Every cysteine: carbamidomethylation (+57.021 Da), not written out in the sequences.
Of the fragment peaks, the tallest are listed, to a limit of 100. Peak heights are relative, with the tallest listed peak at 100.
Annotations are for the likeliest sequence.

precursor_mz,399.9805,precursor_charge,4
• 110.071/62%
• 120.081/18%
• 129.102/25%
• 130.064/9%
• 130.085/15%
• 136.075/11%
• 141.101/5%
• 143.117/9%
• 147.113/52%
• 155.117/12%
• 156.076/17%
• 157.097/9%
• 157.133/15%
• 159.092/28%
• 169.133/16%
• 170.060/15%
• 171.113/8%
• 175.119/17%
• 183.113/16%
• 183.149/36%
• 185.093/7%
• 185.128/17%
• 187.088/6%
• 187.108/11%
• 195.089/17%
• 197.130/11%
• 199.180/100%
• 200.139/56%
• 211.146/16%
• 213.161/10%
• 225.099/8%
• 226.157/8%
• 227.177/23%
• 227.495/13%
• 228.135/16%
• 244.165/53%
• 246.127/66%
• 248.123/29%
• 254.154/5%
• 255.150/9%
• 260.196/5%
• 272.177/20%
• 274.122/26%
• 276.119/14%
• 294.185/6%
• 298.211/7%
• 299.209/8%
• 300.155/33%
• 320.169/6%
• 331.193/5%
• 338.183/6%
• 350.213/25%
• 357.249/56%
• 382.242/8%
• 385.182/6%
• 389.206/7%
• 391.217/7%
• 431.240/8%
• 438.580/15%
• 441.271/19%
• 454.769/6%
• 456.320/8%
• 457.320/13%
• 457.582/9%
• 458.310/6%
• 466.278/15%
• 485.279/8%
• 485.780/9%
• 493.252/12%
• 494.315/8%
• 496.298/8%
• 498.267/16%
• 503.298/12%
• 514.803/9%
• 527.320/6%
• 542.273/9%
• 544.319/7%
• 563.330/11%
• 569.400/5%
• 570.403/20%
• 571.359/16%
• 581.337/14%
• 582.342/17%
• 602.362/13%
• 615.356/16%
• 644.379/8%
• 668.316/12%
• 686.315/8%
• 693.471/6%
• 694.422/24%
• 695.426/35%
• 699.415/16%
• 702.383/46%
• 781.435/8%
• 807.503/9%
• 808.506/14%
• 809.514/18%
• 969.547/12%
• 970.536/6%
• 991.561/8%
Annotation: 147.113 (y1), 260.196 (y2), 357.249 (y3), 644.379 (y5), 781.435 (y6), 391.217 (y6^2), 991.561 (y8), 496.298 (y8^2), 331.193 (y8^3), 438.580 (y11^3), 457.582 (y12^3), 227.177 (b2), 129.102 (y1-H2O), 130.085 (y1-NH3), 441.271 (y4-NH3), 199.180 (a2), 498.267 (int WTPL), 110.071 (immonium H), 159.092 (immonium W)
Matches:
1. LLGHGQPLHWTPLK: 0.99
Mods: none
Molecular formula: C76H117N21O17
Calculated mass: 1595.8936 Da
Precursor error: -0.5 ppm
Intensity explained: 28%
Cleavages seen: 8 of 13
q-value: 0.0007
Protein match: Alpha-L-fucosidase (FUCA2, F1N5H2)
Residues: 422-435
Species: Bos taurus

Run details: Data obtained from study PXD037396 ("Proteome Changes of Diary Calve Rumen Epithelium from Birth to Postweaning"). In terms of species, the sample is from Bos taurus. Proteolysis was carried out with trypsin. Peptides were fragmented with HCD and the spectra were recorded on Q Exactive HF.